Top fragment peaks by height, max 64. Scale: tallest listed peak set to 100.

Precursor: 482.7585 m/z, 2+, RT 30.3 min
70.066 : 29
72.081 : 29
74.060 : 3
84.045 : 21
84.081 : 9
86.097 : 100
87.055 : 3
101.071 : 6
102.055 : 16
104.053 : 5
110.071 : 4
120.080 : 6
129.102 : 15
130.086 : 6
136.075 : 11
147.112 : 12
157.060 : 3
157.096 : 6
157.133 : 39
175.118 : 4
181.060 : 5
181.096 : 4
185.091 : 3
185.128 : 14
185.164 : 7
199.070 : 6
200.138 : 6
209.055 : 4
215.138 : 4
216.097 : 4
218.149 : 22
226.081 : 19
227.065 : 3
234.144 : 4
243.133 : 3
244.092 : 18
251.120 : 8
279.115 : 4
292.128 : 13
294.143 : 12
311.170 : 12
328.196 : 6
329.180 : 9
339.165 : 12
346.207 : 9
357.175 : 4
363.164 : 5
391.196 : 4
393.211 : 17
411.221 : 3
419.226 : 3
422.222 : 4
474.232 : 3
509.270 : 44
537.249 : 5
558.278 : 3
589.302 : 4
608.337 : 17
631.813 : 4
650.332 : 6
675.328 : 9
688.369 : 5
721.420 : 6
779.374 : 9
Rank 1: ENLVYQAK
Estimated probability: 0.99
Could also be: none
PTMs: none
Mass error: -0.1 ppm
Backbone bonds with an ion: 6 of 7
Protein match: 14-3-3 protein epsilon (LOC115593449, A0A671W001)
Taxon: Sparus aurata
Precursor neutral mass: 963.502 Da
Fragment assignments:
72.081,imm V
84.045,imm E-18
84.081,imm K-17
86.097,imm L/I
87.055,imm N
101.071,imm Q
102.055,a1
129.102,y1-18
130.086,y1-17
136.075,imm Y
147.112,y1
200.138,y2-18
216.097,a2
218.149,y2
226.081,b2-18
227.065,b2-17
244.092,b2
292.128,int. YQ
328.196,y3-18
329.180,a3
339.165,b3-18
346.207,y3
357.175,b3
363.164,int. YQA
391.196,int. VYQ
509.270,y4
608.337,y5
721.420,y6

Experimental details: The analysed material came from Sparus aurata. Digestion enzyme: trypsin. Instrument of acquisition: Q Exactive.